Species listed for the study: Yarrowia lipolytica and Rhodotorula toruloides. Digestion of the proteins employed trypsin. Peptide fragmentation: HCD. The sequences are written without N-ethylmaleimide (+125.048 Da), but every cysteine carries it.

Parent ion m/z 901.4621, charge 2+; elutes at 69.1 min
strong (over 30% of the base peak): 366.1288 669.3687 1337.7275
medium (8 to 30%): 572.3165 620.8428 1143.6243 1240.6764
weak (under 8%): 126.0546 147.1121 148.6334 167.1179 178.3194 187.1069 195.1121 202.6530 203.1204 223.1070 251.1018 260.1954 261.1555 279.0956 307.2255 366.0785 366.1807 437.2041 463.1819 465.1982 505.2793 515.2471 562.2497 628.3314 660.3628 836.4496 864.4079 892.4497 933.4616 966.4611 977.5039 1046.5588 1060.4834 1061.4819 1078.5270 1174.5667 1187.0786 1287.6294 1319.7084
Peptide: SYDVPPPGGESLELTLK, confident
Monoisotopic mass: 1800.9145 Da; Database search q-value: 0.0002; Measured neutral mass: 1800.910 Da; Order not fixed by the main ion series: S1-Y2, P7-T15
Fragment matches:
669.3687: y_13²⁺
1337.7275: y_13
366.1288: b_3
620.8428: y_12²⁺
1240.6764: y_12
1143.6243: y_11
572.3165: y_11²⁺
223.1070: a_2
437.2041: a_4
251.1018: b_2
465.1982: b_4
562.2497: b_5
279.0956: int YD
892.4497: precursor-H2O²⁺
195.1121: int PP
147.1121: y_1
660.3628: y_13-H2O²⁺
1319.7084: y_13-H2O
167.1179: int PP-CO
260.1954: y_2